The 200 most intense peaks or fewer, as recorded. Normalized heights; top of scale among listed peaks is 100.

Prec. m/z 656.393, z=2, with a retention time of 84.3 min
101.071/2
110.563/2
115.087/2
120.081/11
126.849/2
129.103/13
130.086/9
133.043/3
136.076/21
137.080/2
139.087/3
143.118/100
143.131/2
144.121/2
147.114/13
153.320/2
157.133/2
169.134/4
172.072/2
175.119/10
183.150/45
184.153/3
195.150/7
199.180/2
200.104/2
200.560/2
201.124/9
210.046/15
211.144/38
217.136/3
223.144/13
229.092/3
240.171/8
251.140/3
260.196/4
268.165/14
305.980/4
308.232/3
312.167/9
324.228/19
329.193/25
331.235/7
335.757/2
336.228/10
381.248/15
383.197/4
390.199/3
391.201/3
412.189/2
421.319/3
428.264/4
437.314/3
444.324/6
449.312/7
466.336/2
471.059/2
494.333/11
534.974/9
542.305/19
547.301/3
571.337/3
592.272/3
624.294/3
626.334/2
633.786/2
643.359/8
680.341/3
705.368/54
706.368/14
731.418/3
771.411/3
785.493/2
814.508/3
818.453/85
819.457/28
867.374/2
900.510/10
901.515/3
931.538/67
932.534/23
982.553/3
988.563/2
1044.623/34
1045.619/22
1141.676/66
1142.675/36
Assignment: [Carbamidomethyl]-LPIILYNVPGR - 0.85 or none of these - 0.15
Modifications: carbamidomethylation on the N-terminus | Monoisotopic mass: 1310.7711 Da | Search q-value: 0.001 | Neutral mass: 1310.771 Da | Order not shown by the fragments: P9-G10
What each peak is:
143.118 → a1
818.453 → y7
931.538 → y8
1141.676 → y10
705.368 → y6
183.150 → PI-CO internal
211.144 → PI internal
1142.675 → y10 iso1
1044.623 → y9
819.457 → y7 iso1
329.193 → y3
932.534 → y8 iso1
1045.619 → y9 iso1
136.076 → immonium Y
324.228 → PII internal
542.305 → y5
381.248 → b3
268.165 → b2
706.368 → y6 iso1
494.333 → b4
175.119 → y1
312.167 → y3-NH3
240.171 → a2
428.264 → y4
571.337 → y10²⁺
437.314 → PIIL internal
184.153 → PI-CO internal iso1
144.121 → a1 iso1
137.080 → immonium Y iso1
466.336 → a4

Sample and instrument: Sample from Clostridioides difficile 630. Recorded for this sample: strain: 630; material: spores; extract: total spore proteins, urea 8 M. Digest: trypsin. These are HCD spectra acquired on Q Exactive HF.